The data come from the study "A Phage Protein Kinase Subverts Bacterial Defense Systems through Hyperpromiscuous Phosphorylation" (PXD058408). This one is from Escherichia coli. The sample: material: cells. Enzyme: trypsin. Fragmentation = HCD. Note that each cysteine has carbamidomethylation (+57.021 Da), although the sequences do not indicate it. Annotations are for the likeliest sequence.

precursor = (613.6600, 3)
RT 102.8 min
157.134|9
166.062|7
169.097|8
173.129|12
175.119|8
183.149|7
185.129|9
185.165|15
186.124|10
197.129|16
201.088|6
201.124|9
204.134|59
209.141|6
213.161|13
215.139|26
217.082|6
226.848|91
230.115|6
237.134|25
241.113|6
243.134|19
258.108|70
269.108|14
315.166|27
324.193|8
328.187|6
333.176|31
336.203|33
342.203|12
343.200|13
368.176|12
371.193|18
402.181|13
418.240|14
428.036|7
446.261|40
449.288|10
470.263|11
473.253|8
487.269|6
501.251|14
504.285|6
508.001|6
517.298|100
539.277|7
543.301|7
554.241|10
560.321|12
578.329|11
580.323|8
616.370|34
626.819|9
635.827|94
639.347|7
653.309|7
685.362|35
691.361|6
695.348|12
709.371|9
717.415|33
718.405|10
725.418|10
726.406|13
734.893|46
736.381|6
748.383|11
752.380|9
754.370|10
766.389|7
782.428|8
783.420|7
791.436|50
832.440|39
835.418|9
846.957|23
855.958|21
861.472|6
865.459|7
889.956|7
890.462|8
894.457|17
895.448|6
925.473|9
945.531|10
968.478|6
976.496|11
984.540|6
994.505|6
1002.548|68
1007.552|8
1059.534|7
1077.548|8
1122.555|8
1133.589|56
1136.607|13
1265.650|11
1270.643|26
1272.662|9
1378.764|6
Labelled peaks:
y2 204.134
y3 333.176
y4 446.261
y5 517.298
y6 616.370
y7 717.415
y8 832.440
y9 945.531
y10 1002.548
y11 1133.589
y12 1270.643
y12^2 635.827
y13^2 685.362
y14^2 734.893
y15^2 791.436
y16^2 855.958
b3 258.108
b4 371.193
b5 470.263
b9 894.457
b11 1122.555
y2-H2O 186.124
y3-H2O 315.166
y10-H2O 984.540
y12-H2O^2 626.819
y15-H2O^2 782.428
y16-H2O^2 846.957
a3 230.115
a4 343.200
internal-AL-CO 157.134
internal-TV-CO 173.129
internal-AL 185.129
internal-IV-CO 185.165
internal-AE 201.088
internal-TV 201.124
internal-VH-CO 209.141
internal-IV 213.161
internal-EI-CO 215.139
internal-DT 217.082
internal-VH 237.134
internal-HM-CO 241.113
internal-EI 243.134
internal-HM 269.108
internal-EIV-H2O 324.193
internal-VVH 336.203
internal-EIV 342.203
internal-VHM 368.176
internal-IVVH 449.288
Leading candidate: GAEIVVHMGIDTVALEGK - 0.99
Modified residues: none | Error: -1.4 ppm | Matched intensity: 70% | Cleavages seen: 15 of 17 | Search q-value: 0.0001 | Taxon: Escherichia coli